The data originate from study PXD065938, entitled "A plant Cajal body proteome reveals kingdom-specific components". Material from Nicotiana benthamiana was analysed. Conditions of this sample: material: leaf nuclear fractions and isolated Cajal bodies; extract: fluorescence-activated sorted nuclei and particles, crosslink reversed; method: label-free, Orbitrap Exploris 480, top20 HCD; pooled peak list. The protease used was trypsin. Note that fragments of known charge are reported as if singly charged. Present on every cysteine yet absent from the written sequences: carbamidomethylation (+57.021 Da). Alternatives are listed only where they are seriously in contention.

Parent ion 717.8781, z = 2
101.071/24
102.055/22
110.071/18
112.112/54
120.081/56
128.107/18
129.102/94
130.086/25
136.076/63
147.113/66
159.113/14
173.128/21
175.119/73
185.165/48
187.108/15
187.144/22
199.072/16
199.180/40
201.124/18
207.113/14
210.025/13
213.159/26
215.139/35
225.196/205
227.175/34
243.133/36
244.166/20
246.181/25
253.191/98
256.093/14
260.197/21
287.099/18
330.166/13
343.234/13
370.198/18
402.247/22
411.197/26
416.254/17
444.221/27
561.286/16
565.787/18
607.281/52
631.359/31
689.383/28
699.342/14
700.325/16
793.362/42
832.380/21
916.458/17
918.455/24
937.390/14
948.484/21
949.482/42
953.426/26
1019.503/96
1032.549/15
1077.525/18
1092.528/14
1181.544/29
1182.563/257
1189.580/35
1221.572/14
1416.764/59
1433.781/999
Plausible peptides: {"[Delta:H(2)C(2)]-LIYTNDKGEEVK": "85%"}
Explained intensity: 34%
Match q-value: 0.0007
Observed mass: 1433.742 Da
Order taken from the database: L1-I2, N5-D6, G8-E10
Fragment annotation: immonium E (102.055), a1 (112.112), y1-18 (129.102), y1-17 (130.086), immonium Y (136.076), y1 (147.113), a2 (225.196), y2 (246.181), b2 (253.191), b3 (416.254), y5 (561.286), y6 (689.383), y8 (918.455), y9 (1019.503), y10 (1182.563), b10 (1189.580)